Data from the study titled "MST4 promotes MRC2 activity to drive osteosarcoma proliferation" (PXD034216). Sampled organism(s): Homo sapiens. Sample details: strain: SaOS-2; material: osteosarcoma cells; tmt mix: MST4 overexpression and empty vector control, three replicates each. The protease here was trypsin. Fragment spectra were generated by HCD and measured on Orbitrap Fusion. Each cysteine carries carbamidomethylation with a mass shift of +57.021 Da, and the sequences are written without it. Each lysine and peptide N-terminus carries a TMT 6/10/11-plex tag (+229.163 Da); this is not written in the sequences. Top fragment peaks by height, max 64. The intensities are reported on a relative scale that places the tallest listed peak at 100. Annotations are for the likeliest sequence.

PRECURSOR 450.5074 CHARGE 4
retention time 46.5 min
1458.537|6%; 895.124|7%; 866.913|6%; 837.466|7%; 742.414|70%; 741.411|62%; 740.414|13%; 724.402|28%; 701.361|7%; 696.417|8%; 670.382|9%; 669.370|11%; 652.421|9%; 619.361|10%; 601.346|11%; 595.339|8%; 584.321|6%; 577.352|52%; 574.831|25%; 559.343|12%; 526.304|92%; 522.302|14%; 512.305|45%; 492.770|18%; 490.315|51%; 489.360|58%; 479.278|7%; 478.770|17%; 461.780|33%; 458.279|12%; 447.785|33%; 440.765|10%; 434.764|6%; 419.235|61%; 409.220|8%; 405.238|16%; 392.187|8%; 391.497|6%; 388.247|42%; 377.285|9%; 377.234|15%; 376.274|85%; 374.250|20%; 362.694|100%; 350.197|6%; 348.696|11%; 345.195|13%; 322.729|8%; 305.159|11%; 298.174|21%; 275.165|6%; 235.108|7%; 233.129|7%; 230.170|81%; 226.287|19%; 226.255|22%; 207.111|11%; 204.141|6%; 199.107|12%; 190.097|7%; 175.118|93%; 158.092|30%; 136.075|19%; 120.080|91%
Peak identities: y1 at 376.274, y2 at 490.315, y3 at 619.361, b1 at 345.195, b2 at 458.279, b3 at 595.339, b3++ at 298.174, b4++ at 362.694, b5 at 837.466, b5++ at 419.235, b6++ at 492.770, y3-H2O at 601.346, y4-NH3++ at 350.197, imm F at 120.080, tag ion at 230.170
Peptide: DIHELFVPENK
Chance of being right: 99%
Error: -1.4 ppm
Matched intensity: 36%
Backbone bonds with an ion: 9 of 10
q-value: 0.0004
Protein: Bifunctional 3'-phosphoadenosine 5'-phosphosulfate synthase 2 (PAPSS2, O95340)
Position in protein: 223-233
Residues the ladder does not order: V7-P8